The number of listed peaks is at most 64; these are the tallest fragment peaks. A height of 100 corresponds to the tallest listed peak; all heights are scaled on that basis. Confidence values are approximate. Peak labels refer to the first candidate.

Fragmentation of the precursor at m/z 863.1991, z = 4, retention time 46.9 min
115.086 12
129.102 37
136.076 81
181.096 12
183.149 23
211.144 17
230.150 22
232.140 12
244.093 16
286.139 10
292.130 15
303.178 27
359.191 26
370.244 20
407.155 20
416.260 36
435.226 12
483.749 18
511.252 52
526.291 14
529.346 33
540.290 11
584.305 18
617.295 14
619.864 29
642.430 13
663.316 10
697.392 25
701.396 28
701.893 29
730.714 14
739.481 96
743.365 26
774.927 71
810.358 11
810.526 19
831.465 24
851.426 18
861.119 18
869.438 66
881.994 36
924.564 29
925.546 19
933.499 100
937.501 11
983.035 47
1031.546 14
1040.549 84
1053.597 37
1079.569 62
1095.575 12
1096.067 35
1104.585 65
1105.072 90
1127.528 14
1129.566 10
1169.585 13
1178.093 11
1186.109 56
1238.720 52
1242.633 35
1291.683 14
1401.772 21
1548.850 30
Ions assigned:
| m/z | ion |
|---|---|
| 232.140 | y(2) +GR |
| 303.178 | y(3) +A |
| 416.260 | y(4) +I |
| 529.346 | y(5) +I |
| 642.430 | y(6) +L |
| 739.481 | y(7) +P |
| 370.244 | y(7)^2 |
| 810.526 | y(8) +A |
| 924.564 | y(9) +N |
| 1053.597 | y(10) +E |
| 1238.720 | y(12) +GK |
| 619.864 | y(12)^2 |
| 1401.772 | y(13) +Y |
| 701.396 | y(13)^2 |
| 1548.850 | y(14) +F |
| 774.927 | y(14)^2 |
| 831.465 | y(15)^2 +I |
| 881.994 | y(16)^2 +T |
| 933.499 | y(17)^2 +C |
| 983.035 | y(18)^2 +V |
| 1040.549 | y(19)^2 +D |
| 1104.585 | y(20)^2 +Q |
| 1186.109 | y(21)^2 +Y |
| 861.119 | y(23)^3 +PL |
| 230.150 | b(2) +TK |
| 359.191 | b(3) +E |
| 584.305 | b(6) +PGA |
| 697.392 | b(7) +L |
| 869.438 | b(9) +GD |
| 435.226 | b(9)^2 |
| 483.749 | b(10)^2 +P |
| 1079.569 | b(11) +L |
| 540.290 | b(11)^2 |
| 1242.633 | b(12) +Y |
| 743.365 | b(14)^2 +QD |
| 1031.546 | y(19)-H2O^2 |
| 1095.575 | y(20)-H2O^2 |
| 1096.067 | y(20)-NH3^2 |
| 851.426 | b(9)-H2O |
| 183.149 | int. PL-CO |
| 211.144 | int. PL |
| 244.093 | int. QD |
| 286.139 | int. LGD |
| 292.130 | int. YQ |
| 407.155 | int. YQD |
| 511.252 | int. PGALGD |
| 617.295 | int. PLYQD |
| 136.076 | imm Y |
| 701.893 | y(13)^2+i |
Proposed sequence: TKEPGALGDPLYQDVCTIFYGKENAPLIIAGR
Confidence: firm
Mass error: -0.8 ppm
Intensity explained: 85%
Bond coverage: 25 of 31
Protein match: Pyruvate:ferredoxin oxidoreductase (nifJ, A0A4P9C5U9)
Protein positions: 330-361
Taxon: Eubacterium maltosivorans
Measured neutral mass: 3448.767 Da
Residues the ladder does not order: T1-K2, P4-A6, G8-D9, G21-K22, G31-R32

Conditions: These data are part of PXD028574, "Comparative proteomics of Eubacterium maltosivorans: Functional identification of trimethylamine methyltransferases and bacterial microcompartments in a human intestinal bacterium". This one is from Eubacterium maltosivorans. Experimental condition: material: cells; medium: basal medium with 2.5 g/L peptone and 2.5 g/L yeast extract; time: late exponential phase. The sample was digested using trypsin. Fragmentation was carried out by HCD, with Orbitrap Exploris 480 as the instrument.